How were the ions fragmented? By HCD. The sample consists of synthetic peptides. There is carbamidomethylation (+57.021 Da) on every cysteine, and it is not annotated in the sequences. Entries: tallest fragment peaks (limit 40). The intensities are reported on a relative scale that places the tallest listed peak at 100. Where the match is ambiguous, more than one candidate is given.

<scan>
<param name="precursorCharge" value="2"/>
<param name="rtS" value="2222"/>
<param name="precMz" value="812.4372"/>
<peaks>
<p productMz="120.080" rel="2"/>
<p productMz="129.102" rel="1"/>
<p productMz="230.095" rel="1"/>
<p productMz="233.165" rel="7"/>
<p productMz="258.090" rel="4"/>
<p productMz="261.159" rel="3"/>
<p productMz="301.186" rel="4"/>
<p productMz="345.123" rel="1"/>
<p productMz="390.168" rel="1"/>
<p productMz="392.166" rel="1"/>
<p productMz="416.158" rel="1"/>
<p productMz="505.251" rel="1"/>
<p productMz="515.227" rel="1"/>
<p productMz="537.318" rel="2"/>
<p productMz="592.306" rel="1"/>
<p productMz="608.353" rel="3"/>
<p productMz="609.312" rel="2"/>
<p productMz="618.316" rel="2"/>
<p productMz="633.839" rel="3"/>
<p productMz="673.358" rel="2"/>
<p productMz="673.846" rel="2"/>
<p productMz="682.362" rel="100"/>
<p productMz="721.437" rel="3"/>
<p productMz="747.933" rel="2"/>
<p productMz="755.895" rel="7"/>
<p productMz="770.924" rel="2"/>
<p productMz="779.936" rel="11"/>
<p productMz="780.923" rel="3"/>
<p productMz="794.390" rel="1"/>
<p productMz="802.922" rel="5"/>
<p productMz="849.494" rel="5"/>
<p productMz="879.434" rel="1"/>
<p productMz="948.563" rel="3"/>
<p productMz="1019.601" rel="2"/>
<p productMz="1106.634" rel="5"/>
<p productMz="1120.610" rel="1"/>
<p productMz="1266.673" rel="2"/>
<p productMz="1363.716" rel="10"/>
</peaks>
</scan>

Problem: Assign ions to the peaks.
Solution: y4 = 537.318 | y5 +A = 608.353 | y6 +L = 721.437 | y7 +Q = 849.494 | y8 +V = 948.563 | y9 +A = 1019.601 | y10 +S = 1106.634 | y11 +C = 1266.673 | y11^2 = 633.839 | y12 +P = 1363.716 | y12^2 = 682.362 | y13^2 +F = 755.895 | b2 +LF = 261.159 | y1-H2O = 129.102 | y12-H2O^2 = 673.358 | y12-NH3^2 = 673.846 | a2 = 233.165 | int(PC-CO) = 230.095 | int(PC) = 258.090 | int(PCS) = 345.123 | int(PCSA) = 416.158 | int(PCSAV) = 515.227 | imm(F) = 120.080

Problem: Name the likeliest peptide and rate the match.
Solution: LFPCSAVQLAAYRK
ID confidence: 99%